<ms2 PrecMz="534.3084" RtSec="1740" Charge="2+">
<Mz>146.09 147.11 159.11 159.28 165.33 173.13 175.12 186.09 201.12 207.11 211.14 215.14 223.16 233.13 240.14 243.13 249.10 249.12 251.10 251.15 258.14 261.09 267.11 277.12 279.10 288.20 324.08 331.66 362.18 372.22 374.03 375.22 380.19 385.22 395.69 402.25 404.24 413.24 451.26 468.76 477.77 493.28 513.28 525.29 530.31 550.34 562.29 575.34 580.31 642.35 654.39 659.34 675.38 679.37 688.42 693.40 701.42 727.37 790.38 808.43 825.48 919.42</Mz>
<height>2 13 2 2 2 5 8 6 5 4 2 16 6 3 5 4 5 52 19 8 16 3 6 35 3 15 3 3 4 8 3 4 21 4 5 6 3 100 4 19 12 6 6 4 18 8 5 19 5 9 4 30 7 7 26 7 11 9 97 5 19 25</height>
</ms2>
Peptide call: LEHLSLVEK, 0.99
Molecular formula: C48H82N12O15
Precursor mass error: -0.0 ppm
Share of listed intensity explained: 39%
Bond coverage: 7 of 8
Peak labels:
  147.11 y1
  375.22 y3
  575.34 y5
  688.42 y6
  825.48 y7
  413.24 y7++
  477.77 y8++
  243.13 b2
  380.19 b3
  493.28 b4
  580.31 b5
  693.40 b6
  258.14 y2-H2O
  404.24 y7-H2O++
  468.76 y8-H2O++
  362.18 b3-H2O
  562.29 b5-H2O
  675.38 b6-H2O
  215.14 a2
Apparently also in the isolation window: FEMEQNLR, charge 2, m/z 533.75; its peaks: y1 175.12, b2 277.12, y2 288.20, y3 402.25, y4 530.31, y5 659.34, y6 790.38, y7 919.42

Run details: Sample source (organism): Arabidopsis thaliana. Conditions of this sample: material: cell suspension culture; extract: GSrhino affinity purification, on-bead digest. Proteolysis was carried out with trypsin. Mass spectrometer: Q Exactive.